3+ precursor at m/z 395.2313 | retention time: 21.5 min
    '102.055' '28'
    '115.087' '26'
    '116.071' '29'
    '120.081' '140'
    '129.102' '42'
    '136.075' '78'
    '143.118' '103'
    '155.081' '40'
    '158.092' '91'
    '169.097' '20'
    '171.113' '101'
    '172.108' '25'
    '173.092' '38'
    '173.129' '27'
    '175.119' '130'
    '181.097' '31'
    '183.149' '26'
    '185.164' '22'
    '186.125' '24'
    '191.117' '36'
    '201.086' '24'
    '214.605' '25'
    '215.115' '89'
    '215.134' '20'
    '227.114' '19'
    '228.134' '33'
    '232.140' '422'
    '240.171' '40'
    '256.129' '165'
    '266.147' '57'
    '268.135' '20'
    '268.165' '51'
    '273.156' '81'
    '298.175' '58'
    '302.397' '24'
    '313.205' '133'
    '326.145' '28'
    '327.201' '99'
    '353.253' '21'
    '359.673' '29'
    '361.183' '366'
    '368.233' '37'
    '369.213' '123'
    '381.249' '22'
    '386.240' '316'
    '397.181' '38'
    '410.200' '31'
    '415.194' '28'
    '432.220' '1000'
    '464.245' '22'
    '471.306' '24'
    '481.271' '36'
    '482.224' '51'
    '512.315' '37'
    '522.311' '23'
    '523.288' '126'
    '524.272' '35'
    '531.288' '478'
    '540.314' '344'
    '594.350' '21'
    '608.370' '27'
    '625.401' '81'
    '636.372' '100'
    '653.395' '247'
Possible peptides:
  SK[+57.0215]LPGIVAEGR: toss-up
  [+57.0215]-SKLPGIVAEGR: long shot
Assigned peaks for the leading candidate: 175.12 y1, 232.14 y2, 361.18 y3, 181.10 y3++, 432.22 y4, 531.29 y5, 266.15 y5++, 273.16 b2, 386.24 b3, 540.31 b5, 653.40 b6, 327.20 b6++, 158.09 y1-NH3, 215.12 y2-NH3, 415.19 y4-NH3, 256.13 b2-NH3, 368.23 b3-H2O, 369.21 b3-NH3, 523.29 b5-NH3, 636.37 b6-NH3, 512.32 a5, 625.40 a6, 143.12 internal GI-CO, 155.08 internal PG, 171.11 internal GI, 173.09 internal AE-CO, 201.09 internal AE, 268.17 internal LPG, 381.25 internal LPGI, 102.06 immonium E

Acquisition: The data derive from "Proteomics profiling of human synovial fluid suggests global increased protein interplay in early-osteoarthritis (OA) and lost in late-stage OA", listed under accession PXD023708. Source organism: Homo sapiens. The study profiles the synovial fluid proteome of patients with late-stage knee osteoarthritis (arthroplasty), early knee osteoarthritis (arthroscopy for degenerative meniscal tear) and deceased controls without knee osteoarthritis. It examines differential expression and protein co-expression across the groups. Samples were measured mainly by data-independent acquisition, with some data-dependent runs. Conditions of this sample: material: synovial fluid; clinical group: knee osteoarthritis. Enzymatic digestion was performed using trypsin. MS/MS on Q Exactive HF-X, fragmentation by HCD.